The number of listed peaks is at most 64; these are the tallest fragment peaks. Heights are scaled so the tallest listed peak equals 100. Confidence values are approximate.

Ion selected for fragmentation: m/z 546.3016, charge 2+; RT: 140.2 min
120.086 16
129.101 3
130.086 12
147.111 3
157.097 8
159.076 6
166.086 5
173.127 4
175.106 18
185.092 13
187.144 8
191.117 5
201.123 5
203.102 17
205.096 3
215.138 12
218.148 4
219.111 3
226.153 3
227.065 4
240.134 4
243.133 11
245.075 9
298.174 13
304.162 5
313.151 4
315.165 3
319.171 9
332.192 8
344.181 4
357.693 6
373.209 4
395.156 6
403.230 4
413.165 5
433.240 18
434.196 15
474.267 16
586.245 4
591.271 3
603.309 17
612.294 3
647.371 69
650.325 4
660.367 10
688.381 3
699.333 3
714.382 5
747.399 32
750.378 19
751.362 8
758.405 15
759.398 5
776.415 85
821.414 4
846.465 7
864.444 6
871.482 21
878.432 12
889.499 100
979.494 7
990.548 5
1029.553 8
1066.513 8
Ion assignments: y1-H2O = 129.101, y1-NH3 = 130.086, y1 = 147.111, a2 = 175.106, b2-H2O = 185.092, internal TL-CO = 187.144, y2-NH3 = 201.123, b2 = 203.102, internal TL = 215.138, y2 = 218.148, internal LE = 243.133, b3-H2O = 298.174, y3-NH3 = 315.165, y3 = 332.192, internal TLE = 344.181, y4 = 433.240, y6 = 647.371, y7-H2O = 758.405, y7 = 776.415, y8-H2O = 871.482, y8 = 889.499, y9 = 990.548
Peptide matches: {"TTLETITNAK": "confident"}
PTMs: none
Monoisotopic mass: 1090.5870 Da
Precursor error: +1.5 ppm
Explained intensity: 59%
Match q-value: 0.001
Protein match: Glucose-6-phosphate isomerase (pgi, A0A857A934)
Species: Schaalia odontolytica
Measured neutral mass: 1090.589 Da
Specificity: one end was not made by the enzyme
Stretches of unproven order: T5-I6

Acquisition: Sample species: Schaalia odontolytica. Sample details: material: cell wall; medium: brain heart infusion (BHI) broth; time: 24 h growth; extract: mutanolysin-released cell wall proteins. Proteins were subjected to digestion with trypsin. For these measurements the instrument was Orbitrap Fusion.